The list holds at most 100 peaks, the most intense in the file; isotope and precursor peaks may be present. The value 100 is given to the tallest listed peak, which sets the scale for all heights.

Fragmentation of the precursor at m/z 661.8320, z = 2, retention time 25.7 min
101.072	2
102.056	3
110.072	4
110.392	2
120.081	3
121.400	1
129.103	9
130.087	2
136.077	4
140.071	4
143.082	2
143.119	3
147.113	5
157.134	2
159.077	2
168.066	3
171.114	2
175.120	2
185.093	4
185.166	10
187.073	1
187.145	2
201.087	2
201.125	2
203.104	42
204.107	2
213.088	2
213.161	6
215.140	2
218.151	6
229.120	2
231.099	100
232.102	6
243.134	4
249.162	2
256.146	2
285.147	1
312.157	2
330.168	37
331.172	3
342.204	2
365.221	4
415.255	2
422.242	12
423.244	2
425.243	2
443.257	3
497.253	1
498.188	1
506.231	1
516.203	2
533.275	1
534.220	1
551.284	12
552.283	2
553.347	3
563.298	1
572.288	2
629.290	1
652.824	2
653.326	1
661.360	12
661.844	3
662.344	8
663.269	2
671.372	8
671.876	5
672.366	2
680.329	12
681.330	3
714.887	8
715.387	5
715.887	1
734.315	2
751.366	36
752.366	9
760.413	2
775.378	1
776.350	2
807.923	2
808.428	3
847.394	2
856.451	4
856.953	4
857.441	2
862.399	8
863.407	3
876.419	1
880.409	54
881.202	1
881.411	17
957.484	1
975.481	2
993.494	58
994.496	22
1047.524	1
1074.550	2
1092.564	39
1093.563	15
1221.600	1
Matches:
#1 TEVLEAEEGFAK: 99%
Elemental formula: C58H91N13O22 | Mass error: +7.0 ppm | Share of listed intensity explained: 81% | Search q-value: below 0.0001 | Protein: Adenylosuccinate lyase (C3Y92_19930, A0A4P6HRR1) | Position in protein: 246-257 | Neutral mass: 1321.649 Da | Order not shown by the fragments: none
Ion assignments: 231.10 (b2), 993.49 (y9), 880.41 (y8), 203.10 (a2), 1092.56 (y10), 330.17 (b3), 751.37 (y7), 994.50 (y9 isotope), 881.41 (y8 isotope), 1093.56 (y10 isotope), 680.33 (y6), 422.24 (y4), 551.28 (y5), 185.17 (int(VL-CO)), 129.10 (y1-H2O), 752.37 (y7 isotope), 862.40 (y8-H2O), 218.15 (y2), 213.16 (int(VL)), 232.10 (b2 isotope), 147.11 (y1), 243.13 (int(LE)), 365.22 (y3), 681.33 (y6 isotope), 863.41 (y8-H2O isotope), 120.08 (immonium F), 331.17 (b3 isotope), 102.06 (immonium E), 443.26 (b4), 201.13 (y2-NH3), 204.11 (a2 isotope), 312.16 (b3-H2O), 213.09 (b2-H2O), 975.48 (y9-H2O), 342.20 (int(EVL)), 215.14 (int(LE-CO)), 130.09 (y1-NH3), 159.08 (int(EG-CO)), 552.28 (y5 isotope), 229.12 (int(EV)), 423.24 (y4 isotope), 652.82 (precursor-H2O++), 1074.55 (y10-H2O), 425.24 (b4-H2O), 415.26 (a4), 201.09 (int(EA)), 187.07 (int(EG)), 653.33 (precursor-H2O++ isotope), 497.25 (y9++), 533.28 (y5-H2O), 1221.60 (y11)

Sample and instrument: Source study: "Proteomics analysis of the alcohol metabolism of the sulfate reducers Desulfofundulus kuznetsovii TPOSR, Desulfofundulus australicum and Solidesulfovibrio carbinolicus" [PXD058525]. Recorded for this sample: material: cells; genotype: wild type; treatment: electron donor: methanol; dose: 20 mM; medium: sulfate basal medium with cobalt and vitamin B12; time: mid-exponential phase. The peptides result from digestion with trypsin. MS2 spectra: HCD, acquired on Orbitrap Exploris 480.